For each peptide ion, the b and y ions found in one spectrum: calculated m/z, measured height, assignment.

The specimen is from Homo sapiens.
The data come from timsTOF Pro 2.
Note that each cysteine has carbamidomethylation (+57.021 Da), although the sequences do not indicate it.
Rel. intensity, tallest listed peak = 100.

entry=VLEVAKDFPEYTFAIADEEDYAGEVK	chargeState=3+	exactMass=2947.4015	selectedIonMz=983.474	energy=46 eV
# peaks
> 246.1812 <43> y2+
> 342.2024 <65> b3+
> 375.2238 <38> y3+
> 432.2453 <60> y4+
> 441.2708 <60> b4+
> 500.2791 <70> b9++
> 503.2824 <38> y5+
> 512.3079 <61> b5+
> 564.8004 <63> b10++
> 613.2646 <43> y11++
> 640.4028 <56> b6+
> 646.3321 <56> b11++
> 666.3457 <27> y6+
> 669.8066 <58> y12++
> 696.8559 <63> b12++
> 755.4298 <72> b7+
> 770.3901 <81> b13++
> 778.8594 <72> y14++
> 781.3727 <26> y7+
> 805.9087 <76> b14++
> 902.4982 <45> b8+
> 910.4153 <57> y8+
> 999.5510 <52> b9+
> 1039.4579 <54> y9+
> 1084.5254 <39> b19++
> 1128.5935 <26> b10+
> 1154.4847 <62> y10+
> 1219.0577 <100> y21++
> 1225.5219 <60> y11+
> 1291.6569 <24> b11+
> 1338.6060 <75> y12+
> 1392.7046 <28> b12+
> 1409.6431 <30> y13+
> 1610.8101 <13> b14+

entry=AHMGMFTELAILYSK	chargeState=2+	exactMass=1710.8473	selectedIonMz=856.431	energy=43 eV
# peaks
> 209.1033 <23> b2+
> 340.1438 <82> b3+
> 397.1653 <26> b4+
> 397.2082 <69> y3+
> 510.2922 <100> y4+
> 528.2057 <23> b5+
> 623.3763 <55> y5+
> 675.2742 <62> b6+
> 694.4134 <28> y6+
> 776.3218 <24> b7+
> 807.4975 <36> y7+
> 905.3644 <54> b8+
> 936.5400 <27> y8+
> 1018.4485 <37> b9+
> 1037.5878 <29> y9+
> 1089.4856 <70> b10+
> 1184.6561 <36> y10+
> 1202.5697 <35> b11+
> 1315.6537 <21> b12+
> 1315.6967 <8> y11+
> 1372.7181 <19> y12+
> 1478.7170 <19> b13+
> 1503.7585 <24> y13+

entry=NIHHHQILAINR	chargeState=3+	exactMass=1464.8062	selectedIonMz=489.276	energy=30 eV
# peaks
> 365.1932 <81> b3+
> 402.2459 <63> y3+
> 473.2831 <43> y4+
> 502.2521 <72> b4+
> 551.3174 <67> y9++
> 586.3671 <96> y5+
> 639.3110 <51> b5+
> 699.4512 <87> y6+
> 767.3696 <75> b6+
> 827.5098 <37> y7+
> 964.5687 <100> y8+

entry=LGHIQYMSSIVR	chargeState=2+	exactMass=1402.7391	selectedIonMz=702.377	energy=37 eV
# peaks
> 474.3035 <96> y4+
> 549.3143 <99> b5+
> 561.3355 <81> y5+
> 692.3760 <100> y6+
> 712.3777 <41> b6+
> 843.4182 <60> b7+
> 855.4393 <64> y7+
> 983.4979 <67> y8+
> 1096.5819 <52> y9+

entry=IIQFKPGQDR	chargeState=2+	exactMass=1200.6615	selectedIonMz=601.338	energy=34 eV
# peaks
> 355.2340 <43> b3+
> 502.3024 <33> b4+
> 572.2787 <100> y5+
> 700.3737 <35> y6+
> 784.4716 <33> b7+
> 847.4421 <33> y7+
> 975.5007 <29> y8+
> 1027.5571 <25> b9+

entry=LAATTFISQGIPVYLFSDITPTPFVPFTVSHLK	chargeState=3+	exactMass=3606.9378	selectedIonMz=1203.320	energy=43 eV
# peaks
> 357.2133 <30> b4+
> 458.2609 <29> b5+
> 605.3293 <75> b6+
> 718.4134 <34> b7+
> 735.4112 <34> y13++
> 928.5251 <24> y8+
> 990.5255 <48> b10+
> 1204.6487 <100> y21++
> 1253.1750 <43> y22++
> 1309.7170 <45> y23++
> 1338.2278 <32> y24++

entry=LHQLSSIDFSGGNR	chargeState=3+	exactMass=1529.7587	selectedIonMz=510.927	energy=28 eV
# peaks
> 333.6821 <59> b6++
> 379.2088 <49> b3+
> 403.2048 <100> y4+
> 447.7376 <49> b8++
> 490.2368 <37> y5+
> 492.2929 <23> b4+
> 579.3250 <34> b5+
> 637.3052 <38> y6+
> 666.3569 <48> b6+
> 752.3322 <18> y7+
> 779.4410 <43> b7+
> 894.4680 <22> b8+

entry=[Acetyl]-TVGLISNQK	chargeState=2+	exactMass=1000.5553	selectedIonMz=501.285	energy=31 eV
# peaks
> 300.1554 <11> b3+
> 413.2395 <10> b4+
> 589.3304 <100> y5+
> 702.4145 <58> y6+
> 759.4359 <7> y7+

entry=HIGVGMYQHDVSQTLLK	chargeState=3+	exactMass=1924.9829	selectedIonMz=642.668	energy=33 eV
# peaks
> 373.2809 <10> y3+
> 443.7156 <7> b8++
> 464.2616 <49> b5+
> 595.3021 <86> b6+
> 662.8088 <95> b12++
> 666.3513 <76> y11++
> 689.4192 <53> y6+
> 726.8381 <100> b13++
> 731.8716 <43> y12++
> 758.3654 <45> b7+
> 838.4272 <81> y15++
> 886.4240 <27> b8+
> 894.9693 <75> y16++
> 903.5146 <46> y8+

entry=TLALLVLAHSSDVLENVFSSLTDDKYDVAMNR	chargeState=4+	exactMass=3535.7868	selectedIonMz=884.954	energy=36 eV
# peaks
> 286.1761 <63> b3+
> 399.2602 <56> b4+
> 491.2395 <32> y4+
> 512.3442 <8> b5+
> 611.3455 <80> b12++
> 611.4127 <79> b6+
> 660.8797 <76> b13++
> 717.4218 <37> b14++
> 720.8430 <18> y12++
> 724.4968 <25> b7+
> 764.3590 <66> y13++
> 781.9431 <89> b15++
> 807.8751 <73> y14++
> 881.4092 <100> y15++
> 888.4987 <42> b17++
> 930.9435 <40> y16++
> 987.9649 <37> y17++
> 1019.6248 <40> b10+
> 1052.4862 <44> y18++
> 1109.0282 <32> y19++
> 1158.5625 <37> y20++
> 1216.0759 <65> y21++
> 1221.6837 <66> b12+
> 1259.5919 <47> y22++
> 1320.7522 <31> b13+
> 1327.5947 <7> y11+